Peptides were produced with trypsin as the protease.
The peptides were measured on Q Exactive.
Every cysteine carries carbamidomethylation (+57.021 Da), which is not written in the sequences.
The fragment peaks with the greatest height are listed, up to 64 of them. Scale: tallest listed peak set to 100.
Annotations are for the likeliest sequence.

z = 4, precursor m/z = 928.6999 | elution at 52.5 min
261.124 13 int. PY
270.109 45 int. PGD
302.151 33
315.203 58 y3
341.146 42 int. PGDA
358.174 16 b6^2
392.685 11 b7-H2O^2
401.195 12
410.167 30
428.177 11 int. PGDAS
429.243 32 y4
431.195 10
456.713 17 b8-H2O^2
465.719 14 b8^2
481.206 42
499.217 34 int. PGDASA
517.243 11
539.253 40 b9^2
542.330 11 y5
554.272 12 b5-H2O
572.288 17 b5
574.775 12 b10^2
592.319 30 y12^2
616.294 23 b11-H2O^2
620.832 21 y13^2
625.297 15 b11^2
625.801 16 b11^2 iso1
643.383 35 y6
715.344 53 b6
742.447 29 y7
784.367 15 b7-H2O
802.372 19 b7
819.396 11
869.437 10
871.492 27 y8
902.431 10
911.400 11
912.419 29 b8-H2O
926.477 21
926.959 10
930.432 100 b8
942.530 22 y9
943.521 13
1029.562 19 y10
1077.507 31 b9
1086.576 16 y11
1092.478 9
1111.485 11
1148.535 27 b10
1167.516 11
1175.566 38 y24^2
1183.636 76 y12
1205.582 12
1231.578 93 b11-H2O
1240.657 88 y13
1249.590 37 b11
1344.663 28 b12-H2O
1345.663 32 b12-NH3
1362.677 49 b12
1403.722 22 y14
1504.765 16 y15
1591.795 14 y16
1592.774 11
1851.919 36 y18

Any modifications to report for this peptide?
Yes, it is modified: methylation on E6.

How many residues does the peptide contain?
The peptide is 36 residues long.

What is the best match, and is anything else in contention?
HIASYE[Methyl]SQFATLPGDASAPYSTYGPGSAEVTLNPAK [good]

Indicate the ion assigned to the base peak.
m/z 930.432 is due to b8, that is, the first 8 residues (HIASYESQ), charge 1+.

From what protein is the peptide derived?
Elongation factor 1-beta (FUG_LOCUS257877, A0A2H3FTD3, Gibberella zeae), residues 59 to 94.

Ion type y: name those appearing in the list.
y3, y4, y5, y6, y7, y8, y9, y10, y11, y12, y13, y14, y15, y16, y18 and y24.